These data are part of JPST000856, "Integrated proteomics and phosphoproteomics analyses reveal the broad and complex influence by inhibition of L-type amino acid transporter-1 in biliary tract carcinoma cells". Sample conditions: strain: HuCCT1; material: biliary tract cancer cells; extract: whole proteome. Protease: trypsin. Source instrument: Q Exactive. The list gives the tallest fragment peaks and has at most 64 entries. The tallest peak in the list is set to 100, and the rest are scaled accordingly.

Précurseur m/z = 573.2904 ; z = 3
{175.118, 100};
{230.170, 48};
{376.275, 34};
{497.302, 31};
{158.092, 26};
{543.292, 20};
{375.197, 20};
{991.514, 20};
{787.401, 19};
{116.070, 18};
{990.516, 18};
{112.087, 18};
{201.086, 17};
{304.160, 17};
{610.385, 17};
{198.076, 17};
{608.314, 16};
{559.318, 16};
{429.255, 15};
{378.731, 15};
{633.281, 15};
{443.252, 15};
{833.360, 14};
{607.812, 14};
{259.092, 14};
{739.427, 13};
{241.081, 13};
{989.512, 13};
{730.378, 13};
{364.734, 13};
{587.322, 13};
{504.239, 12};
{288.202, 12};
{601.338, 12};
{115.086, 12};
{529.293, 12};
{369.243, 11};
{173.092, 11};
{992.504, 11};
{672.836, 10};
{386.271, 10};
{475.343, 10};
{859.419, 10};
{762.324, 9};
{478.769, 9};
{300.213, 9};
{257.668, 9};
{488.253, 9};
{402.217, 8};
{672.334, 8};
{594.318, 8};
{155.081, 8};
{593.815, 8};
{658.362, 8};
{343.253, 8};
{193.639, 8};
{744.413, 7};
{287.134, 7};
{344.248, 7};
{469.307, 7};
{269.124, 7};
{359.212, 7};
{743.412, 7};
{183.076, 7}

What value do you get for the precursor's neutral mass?
1716.849 Da, obtained as 3 × (m/z − 1.00728).

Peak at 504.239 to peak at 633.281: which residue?
Difference 129.042, in line with glutamate (E) (residue mass 129.043).

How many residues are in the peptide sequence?
Residue count: 12.

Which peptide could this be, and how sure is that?
[+229.1629]-RQLEEAEEEAQ[+0.9840]R
Confidence: almost certain

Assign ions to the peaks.
112.087 -> imm R-17; 158.092 -> y1-17; 173.092 -> int. EA-28; 175.118 -> y1; 183.076 -> int. EA-18; 193.639 -> b1^2+; 201.086 -> int. EA; 230.170 -> whole tag; 241.081 -> int. EE-18; 257.668 -> b2^2+; 259.092 -> int. EE; 287.134 -> y2-17; 304.160 -> y2; 375.197 -> y3; 378.731 -> b4^2+; 386.271 -> b1; 443.252 -> b5^2+; 478.769 -> b6^2+; 497.302 -> b2-17; 504.239 -> y4; 543.292 -> b7^2+; 607.812 -> b8^2+; 608.314 -> b8^2+ isotope; 610.385 -> b3-17; 633.281 -> y5; 672.334 -> b9^2+; 672.836 -> b9^2+ isotope; 739.427 -> b4-17; 762.324 -> y6; 833.360 -> y7

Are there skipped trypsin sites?
Total missed: 1 (after R1).